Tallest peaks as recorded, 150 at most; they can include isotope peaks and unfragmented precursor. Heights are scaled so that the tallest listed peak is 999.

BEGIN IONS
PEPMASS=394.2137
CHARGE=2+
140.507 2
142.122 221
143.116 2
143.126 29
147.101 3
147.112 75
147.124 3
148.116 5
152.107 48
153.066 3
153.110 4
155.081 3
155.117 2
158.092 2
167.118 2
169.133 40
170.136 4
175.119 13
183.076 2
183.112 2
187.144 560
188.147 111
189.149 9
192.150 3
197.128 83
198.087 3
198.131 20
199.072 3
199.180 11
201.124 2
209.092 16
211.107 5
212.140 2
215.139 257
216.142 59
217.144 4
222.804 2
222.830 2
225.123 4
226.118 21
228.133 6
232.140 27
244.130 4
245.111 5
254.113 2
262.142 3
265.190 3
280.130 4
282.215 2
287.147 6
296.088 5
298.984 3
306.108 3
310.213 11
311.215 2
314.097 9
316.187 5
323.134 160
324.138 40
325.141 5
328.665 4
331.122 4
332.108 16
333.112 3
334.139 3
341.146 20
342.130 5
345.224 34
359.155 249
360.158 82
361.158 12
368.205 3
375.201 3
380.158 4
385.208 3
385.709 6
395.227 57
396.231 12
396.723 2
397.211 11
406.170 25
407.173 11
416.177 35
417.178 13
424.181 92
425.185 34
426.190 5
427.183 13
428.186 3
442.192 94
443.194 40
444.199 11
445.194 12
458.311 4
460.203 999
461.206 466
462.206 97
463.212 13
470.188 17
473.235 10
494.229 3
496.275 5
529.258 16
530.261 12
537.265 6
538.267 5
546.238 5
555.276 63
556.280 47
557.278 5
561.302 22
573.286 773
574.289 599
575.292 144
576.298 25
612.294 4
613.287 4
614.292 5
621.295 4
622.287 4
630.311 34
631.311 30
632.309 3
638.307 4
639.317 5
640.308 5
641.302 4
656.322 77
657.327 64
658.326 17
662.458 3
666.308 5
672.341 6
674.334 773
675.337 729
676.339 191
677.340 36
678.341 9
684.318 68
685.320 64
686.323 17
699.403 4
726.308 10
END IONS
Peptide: unassigned

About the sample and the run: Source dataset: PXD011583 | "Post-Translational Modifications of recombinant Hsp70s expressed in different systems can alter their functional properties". Sample conditions: extract: in-gel trypsin digest. The experiment used Q Exactive as its mass spectrometer.